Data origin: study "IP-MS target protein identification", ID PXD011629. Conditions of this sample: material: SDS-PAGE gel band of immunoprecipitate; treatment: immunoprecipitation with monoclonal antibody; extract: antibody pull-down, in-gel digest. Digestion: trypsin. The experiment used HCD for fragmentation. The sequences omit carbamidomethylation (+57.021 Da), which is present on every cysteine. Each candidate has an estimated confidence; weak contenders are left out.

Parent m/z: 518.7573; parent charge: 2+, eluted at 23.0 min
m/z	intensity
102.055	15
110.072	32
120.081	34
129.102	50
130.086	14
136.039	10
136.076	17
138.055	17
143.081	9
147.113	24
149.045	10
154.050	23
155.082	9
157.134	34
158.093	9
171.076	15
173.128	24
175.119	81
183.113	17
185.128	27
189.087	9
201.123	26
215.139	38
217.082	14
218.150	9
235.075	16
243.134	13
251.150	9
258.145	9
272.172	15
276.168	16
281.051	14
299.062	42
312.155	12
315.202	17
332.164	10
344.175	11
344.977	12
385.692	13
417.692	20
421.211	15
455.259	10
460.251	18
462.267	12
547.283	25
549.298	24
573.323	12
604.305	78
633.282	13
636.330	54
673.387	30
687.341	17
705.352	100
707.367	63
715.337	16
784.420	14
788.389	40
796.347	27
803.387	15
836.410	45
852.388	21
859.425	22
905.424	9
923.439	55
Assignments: 175.119 = y1 +R, 460.251 = y4 +GID, 547.283 = y5 +S, 604.305 = y6 +G, 705.352 = y7 +T, 852.388 = y8 +M(ox), 185.128 = b2 +LA, 332.164 = b3 +M(ox), 158.093 = y1-NH3, 687.341 = y7-H2O, 344.175 = y7-H2O++, 788.389 = y8-CH4SO, 417.692 = y8-H2O++, 859.425 = y9-CH4SO, 157.134 = a2, 258.145 = internal-SGI
Assignment: LAM(ox)TGSGIDR (confidence 99%)
Mods: oxidation on M3
Molecular formula: C41H73N13O16S
Bonds covered: 6 of 9
Neutral mass: 1035.500 Da
Order taken from the database: L1-A2, G7-D9